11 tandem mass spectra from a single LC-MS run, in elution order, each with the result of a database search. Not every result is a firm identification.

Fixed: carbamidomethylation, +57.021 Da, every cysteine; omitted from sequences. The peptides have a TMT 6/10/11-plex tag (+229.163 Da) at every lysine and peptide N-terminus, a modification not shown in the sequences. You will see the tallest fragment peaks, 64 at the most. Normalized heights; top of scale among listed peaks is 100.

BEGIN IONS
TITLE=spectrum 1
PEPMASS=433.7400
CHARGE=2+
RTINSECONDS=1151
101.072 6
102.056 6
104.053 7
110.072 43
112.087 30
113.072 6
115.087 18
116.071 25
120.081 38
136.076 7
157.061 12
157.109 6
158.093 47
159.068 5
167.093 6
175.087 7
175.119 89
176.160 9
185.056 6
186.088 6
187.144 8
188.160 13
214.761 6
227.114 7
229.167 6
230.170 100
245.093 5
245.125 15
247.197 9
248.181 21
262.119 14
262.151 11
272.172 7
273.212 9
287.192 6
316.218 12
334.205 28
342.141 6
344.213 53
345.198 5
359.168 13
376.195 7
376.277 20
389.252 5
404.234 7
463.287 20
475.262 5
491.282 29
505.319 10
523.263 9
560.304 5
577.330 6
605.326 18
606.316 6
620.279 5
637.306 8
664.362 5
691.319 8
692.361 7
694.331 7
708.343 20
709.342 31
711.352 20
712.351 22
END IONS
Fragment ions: [(112.087, "Imm-R-NH3"), (120.081, "Imm-F"), (157.109, "y_1-H2O+"), (158.093, "y_1-NH3+"), (175.119, "y_1+"), (230.170, "cleaved tag"), (245.125, "y_2-NH3+"), (262.119, "int. GFG"), (262.151, "y_2+"), (287.192, "b_1+"), (316.218, "a_2+"), (344.213, "b_2+"), (359.168, "y_4-NH3+"), (376.195, "y_4+"), (463.287, "a_3+"), (491.282, "b_3+"), (523.263, "y_5+"), (577.330, "a_5+"), (605.326, "b_5+"), (664.362, "a_6+"), (692.361, "b_6+")]
ID: GGFGGSR
Assignment confidence: 40%

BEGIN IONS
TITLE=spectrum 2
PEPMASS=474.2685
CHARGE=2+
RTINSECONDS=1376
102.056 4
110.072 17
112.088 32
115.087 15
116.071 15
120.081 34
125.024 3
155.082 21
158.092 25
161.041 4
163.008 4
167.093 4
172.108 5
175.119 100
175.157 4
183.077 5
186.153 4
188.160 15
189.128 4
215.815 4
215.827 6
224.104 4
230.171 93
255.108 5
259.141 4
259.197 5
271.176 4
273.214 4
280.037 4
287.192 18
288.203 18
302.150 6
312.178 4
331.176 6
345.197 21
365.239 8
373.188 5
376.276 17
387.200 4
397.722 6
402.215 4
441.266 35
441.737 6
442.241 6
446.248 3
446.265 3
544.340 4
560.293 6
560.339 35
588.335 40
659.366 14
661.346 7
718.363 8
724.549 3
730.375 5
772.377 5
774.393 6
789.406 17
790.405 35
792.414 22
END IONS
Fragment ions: none made
ID: no peptide assigned

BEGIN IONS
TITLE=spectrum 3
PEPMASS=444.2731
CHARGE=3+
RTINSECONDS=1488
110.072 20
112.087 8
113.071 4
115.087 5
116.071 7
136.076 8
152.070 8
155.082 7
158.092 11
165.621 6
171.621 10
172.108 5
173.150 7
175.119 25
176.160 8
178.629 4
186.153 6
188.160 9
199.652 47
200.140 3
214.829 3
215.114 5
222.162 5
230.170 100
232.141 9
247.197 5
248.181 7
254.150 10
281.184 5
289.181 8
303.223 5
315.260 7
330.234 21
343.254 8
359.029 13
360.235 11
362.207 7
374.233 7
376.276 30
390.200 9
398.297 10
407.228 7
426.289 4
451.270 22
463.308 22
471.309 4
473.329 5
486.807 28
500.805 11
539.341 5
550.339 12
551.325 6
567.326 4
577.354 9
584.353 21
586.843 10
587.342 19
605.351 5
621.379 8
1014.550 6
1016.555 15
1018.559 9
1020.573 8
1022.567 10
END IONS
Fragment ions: [(112.087, "Imm-R-NH3"), (158.092, "y_1-NH3+"), (175.119, "y_1+"), (215.114, "y_2-NH3+"), (230.170, "cleaved tag"), (232.141, "y_2+"), (362.207, "a_1+"), (374.233, "b_2++"), (390.200, "b_1+"), (451.270, "b_4++"), (471.309, "y_7++"), (500.805, "b_5++"), (550.339, "b_6++"), (567.326, "y_6-NH3+"), (584.353, "y_6+")]
ID: CKPGVVGR
Assignment confidence: 85%

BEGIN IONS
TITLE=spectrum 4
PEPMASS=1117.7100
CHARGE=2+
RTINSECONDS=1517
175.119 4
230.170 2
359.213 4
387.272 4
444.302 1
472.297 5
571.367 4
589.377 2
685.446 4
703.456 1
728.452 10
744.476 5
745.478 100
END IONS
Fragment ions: none made
ID: unidentified

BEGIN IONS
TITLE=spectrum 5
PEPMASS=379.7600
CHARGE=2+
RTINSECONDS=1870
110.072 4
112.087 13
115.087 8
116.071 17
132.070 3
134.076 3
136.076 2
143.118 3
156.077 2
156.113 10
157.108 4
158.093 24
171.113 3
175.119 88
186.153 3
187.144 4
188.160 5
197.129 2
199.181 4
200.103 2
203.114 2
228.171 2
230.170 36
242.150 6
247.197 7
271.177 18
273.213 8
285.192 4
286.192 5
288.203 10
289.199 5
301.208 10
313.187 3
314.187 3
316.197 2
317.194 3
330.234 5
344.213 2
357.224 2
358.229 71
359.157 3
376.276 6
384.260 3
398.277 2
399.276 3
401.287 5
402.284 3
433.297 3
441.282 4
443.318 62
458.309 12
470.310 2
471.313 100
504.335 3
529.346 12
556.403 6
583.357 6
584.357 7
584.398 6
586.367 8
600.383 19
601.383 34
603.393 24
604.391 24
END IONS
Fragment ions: none made
ID: unassigned

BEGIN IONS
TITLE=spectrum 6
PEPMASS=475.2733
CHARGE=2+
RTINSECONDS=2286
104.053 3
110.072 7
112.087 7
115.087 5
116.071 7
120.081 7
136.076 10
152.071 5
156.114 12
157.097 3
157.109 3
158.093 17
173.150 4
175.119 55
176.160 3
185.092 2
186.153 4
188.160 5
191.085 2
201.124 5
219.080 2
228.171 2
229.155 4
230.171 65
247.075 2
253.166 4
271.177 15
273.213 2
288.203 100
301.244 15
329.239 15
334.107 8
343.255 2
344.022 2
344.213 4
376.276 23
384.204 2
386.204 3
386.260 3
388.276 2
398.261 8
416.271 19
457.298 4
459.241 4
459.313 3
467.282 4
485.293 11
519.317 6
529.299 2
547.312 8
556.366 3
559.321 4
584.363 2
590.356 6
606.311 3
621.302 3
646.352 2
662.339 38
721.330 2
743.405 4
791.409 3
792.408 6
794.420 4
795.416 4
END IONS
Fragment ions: none made
ID: no reliable match

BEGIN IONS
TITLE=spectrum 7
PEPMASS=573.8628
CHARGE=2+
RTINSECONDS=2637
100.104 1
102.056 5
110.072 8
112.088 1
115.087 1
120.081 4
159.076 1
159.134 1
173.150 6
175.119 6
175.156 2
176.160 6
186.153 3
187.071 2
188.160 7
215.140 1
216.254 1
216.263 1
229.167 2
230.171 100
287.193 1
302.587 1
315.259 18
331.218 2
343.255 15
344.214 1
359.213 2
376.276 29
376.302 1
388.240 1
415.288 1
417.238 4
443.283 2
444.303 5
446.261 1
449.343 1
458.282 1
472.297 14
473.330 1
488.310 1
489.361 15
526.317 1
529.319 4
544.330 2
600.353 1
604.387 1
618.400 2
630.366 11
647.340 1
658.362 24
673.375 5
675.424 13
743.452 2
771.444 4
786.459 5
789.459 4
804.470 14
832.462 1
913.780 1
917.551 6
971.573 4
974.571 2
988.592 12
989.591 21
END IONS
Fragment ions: none made
ID: unidentified

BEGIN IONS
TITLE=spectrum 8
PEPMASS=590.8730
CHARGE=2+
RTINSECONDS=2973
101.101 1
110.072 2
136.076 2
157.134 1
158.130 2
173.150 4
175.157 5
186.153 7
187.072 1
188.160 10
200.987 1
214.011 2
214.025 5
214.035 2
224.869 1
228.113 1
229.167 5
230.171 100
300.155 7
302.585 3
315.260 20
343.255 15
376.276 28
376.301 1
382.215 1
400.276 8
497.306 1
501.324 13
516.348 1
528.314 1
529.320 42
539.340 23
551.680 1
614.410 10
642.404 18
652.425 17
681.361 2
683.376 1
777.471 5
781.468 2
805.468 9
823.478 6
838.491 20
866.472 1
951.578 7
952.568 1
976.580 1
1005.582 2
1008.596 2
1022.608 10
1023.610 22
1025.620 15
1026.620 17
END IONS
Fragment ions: none made
ID: unassigned

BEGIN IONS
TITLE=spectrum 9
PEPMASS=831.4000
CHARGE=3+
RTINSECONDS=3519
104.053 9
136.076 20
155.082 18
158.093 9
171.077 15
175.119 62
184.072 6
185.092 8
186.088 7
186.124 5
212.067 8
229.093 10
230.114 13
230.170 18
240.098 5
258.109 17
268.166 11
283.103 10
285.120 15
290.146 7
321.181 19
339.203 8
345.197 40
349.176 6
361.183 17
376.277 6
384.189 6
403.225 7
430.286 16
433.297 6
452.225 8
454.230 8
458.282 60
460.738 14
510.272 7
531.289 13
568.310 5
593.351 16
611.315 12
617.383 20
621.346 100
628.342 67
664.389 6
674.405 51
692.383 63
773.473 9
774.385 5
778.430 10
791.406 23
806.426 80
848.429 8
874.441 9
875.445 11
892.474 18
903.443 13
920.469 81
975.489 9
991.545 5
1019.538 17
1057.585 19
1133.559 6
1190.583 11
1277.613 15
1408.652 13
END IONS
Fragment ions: none made
ID: unassigned

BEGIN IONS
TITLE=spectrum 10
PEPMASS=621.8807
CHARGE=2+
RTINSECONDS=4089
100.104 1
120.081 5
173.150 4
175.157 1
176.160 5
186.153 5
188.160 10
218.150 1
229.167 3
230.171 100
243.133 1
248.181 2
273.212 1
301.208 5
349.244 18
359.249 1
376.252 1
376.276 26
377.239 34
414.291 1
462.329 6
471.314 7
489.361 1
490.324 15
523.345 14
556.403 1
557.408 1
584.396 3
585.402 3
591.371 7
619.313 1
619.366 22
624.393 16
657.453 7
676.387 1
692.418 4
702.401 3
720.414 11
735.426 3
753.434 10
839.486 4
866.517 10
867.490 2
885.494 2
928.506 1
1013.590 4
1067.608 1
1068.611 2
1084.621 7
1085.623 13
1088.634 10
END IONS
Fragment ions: none made
ID: not identified

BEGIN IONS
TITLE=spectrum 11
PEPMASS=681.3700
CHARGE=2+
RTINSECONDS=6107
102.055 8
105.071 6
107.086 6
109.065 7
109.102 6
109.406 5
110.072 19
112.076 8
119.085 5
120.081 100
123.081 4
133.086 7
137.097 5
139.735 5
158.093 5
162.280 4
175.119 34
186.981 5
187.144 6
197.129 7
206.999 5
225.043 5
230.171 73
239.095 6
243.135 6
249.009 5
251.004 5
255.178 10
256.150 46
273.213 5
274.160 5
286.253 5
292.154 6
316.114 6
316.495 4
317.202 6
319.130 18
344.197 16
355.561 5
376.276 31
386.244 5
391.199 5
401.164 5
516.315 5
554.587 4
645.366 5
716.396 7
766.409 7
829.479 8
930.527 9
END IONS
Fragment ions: none made
ID: no reliable match

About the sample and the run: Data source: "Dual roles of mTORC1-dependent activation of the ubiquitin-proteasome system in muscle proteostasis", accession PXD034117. In terms of species, the sample is from Mus musculus. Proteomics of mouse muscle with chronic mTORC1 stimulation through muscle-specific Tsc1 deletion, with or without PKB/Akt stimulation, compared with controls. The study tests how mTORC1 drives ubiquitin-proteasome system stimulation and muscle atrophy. The sample: material: skeletal muscle. enzyme=trypsin. The instrument in this experiment was Q Exactive HF.